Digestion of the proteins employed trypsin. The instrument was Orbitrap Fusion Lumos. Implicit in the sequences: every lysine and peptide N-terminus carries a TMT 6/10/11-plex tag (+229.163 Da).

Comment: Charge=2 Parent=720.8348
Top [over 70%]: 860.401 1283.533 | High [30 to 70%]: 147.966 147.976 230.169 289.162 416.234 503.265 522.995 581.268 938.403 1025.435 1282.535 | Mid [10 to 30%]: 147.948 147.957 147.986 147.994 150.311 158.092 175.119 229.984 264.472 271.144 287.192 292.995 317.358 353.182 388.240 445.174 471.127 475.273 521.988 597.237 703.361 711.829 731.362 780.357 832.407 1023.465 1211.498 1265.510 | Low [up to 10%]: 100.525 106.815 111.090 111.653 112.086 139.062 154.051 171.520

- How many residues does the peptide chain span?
  11 amino acid residues.

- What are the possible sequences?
  GESPMEYEGGR
Certainty: 99%

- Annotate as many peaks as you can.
  - 112.086: R-NH3 immonium
- 158.092: y1-NH3
- 175.119: y1
- 230.169: cleaved tag
- 287.192: b1
- 289.162: y3
- 388.240: a2
- 416.234: b2
- 445.174: internal-ESPM
- 475.273: a3
- 503.265: b3
- 581.268: y5
- 703.361: a5
- 711.829: precursor-H2O(2+)
- 731.362: b5
- 832.407: a6
- 860.401: b6
- 938.403: y8
- 1023.465: b7
- 1025.435: y9

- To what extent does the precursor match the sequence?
  A theoretical m/z of 720.8350 puts the error at -0.2 ppm.